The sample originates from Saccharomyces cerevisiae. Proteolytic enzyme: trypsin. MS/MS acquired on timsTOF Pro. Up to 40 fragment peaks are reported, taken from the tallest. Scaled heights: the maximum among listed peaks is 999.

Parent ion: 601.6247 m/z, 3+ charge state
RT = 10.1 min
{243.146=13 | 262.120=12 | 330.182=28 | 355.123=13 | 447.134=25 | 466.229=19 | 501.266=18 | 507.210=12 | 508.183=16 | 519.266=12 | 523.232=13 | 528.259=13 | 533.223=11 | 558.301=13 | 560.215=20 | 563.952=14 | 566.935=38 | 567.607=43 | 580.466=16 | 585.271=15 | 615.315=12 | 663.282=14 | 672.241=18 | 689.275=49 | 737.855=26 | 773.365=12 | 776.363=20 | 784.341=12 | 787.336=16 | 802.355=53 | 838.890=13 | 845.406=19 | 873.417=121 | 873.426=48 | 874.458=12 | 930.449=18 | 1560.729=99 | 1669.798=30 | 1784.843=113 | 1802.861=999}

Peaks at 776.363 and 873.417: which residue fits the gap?
The interval measures 97.054 and matches proline (P), residue mass 97.053.

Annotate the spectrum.
ion	m/z
prec	1802.861
y7	873.417
y13	1560.729
b7	802.355
b6	689.275
b3	330.182
internal SEDD	447.134
y6	776.363
y8 2+	501.266
b6-NH3	672.241
b8	930.449
y5	663.282
b2	243.146
b7-H2O	784.341
y10 2+	615.315

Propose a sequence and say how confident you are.
NKSEDDLKPLEEEEK, 99%

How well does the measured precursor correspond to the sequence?
That is an error of -3.3 ppm, since the calculated m/z is 601.6267.

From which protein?
Phosphatidylinositol transfer protein PDR16 (PDR16, P53860), residues 68 to 82.